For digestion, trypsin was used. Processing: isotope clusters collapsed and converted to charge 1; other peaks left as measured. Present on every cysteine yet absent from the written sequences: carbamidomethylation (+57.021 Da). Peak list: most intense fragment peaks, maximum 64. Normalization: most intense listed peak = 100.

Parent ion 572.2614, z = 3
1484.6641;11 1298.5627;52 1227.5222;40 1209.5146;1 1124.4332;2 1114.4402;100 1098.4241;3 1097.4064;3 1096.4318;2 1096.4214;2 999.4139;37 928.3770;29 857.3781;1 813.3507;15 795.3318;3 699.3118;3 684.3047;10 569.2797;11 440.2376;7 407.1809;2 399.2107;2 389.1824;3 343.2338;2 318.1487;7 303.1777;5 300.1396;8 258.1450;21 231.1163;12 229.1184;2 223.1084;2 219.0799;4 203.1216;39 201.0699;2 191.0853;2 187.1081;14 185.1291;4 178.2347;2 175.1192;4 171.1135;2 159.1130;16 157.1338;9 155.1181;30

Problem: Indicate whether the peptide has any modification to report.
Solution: No modification to report.

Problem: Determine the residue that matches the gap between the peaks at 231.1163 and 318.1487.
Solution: The gap is 87.0324, which matches serine (S), residue mass 87.0320.

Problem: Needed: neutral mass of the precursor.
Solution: The neutral mass is 1713.762 Da, from (m/z − 1.00728) × 3.

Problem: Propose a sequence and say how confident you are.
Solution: VMSVAIDADEDEHQR
Confidence: 99%

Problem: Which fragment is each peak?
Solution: 157.1338 [AI-CO internal]; 159.1130 [SV-CO internal]; 171.1135 [VA internal]; 175.1192 [y1]; 185.1291 [AI internal]; 187.1081 [SV internal]; 191.0853 [MS-CO internal]; 201.0699 [MS-H2O internal]; 203.1216 [a2]; 219.0799 [MS internal]; 229.1184 [ID internal]; 231.1163 [b2]; 258.1450 [SVA internal]; 300.1396 [b3-H2O]; 303.1777 [y2]; 318.1487 [b3]; 399.2107 [b4-H2O]; 407.1809 [y6²⁺]; 440.2376 [y3]; 569.2797 [y4]; 684.3047 [y5]; 795.3318 [y6-H2O]; 813.3507 [y6]; 928.3770 [y7]; 999.4139 [y8]; 1096.4318 [y9-H2O]; 1097.4064 [y9-NH3]; 1114.4402 [y9]; 1209.5146 [y10-H2O]; 1227.5222 [y10]; 1298.5627 [y11]; 1484.6641 [y13]

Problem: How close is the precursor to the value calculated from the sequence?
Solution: Calculation gives m/z 572.2615, hence an error of -0.3 ppm.

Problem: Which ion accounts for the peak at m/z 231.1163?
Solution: m/z 231.1163: b2, the first 2 residues (VM), charge 1+.

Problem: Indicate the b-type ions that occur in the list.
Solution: b2 and b3.

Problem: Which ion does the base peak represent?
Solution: m/z 1114.4402 is y9: the last 9 residues (DADEDEHQR), charge 1+.